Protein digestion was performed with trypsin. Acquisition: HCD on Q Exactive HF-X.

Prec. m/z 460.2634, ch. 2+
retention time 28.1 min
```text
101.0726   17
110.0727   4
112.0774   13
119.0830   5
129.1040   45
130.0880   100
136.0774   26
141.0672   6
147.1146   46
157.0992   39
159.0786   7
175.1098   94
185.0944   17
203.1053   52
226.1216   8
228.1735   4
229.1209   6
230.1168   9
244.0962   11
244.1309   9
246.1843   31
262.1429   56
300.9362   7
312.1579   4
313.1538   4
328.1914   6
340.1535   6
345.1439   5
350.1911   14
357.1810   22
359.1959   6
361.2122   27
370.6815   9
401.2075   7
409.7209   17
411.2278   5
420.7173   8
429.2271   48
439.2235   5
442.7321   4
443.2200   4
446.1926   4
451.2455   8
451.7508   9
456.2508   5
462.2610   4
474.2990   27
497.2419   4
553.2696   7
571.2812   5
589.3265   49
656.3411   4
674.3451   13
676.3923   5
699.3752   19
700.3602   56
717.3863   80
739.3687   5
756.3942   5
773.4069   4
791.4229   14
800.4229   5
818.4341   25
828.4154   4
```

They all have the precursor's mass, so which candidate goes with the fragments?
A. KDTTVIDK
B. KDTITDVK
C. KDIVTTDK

B, peptide KDTITDVK. Ion matches (b and y): 7 for A, 9 for B and 6 for C.

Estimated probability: 99%
Fragment annotation:
* 129.10 = y1-H2O
* 130.09 = y1-NH3
* 147.11 = y1
* 226.12 = b2-H2O
* 228.17 = y2-H2O
* 244.13 = b2
* 246.18 = y2
* 361.21 = y3
* 451.75 = p-NH3²⁺
* 462.26 = y4
* 674.35 = b6
* 676.39 = y6
* 773.41 = b7
* 791.42 = y7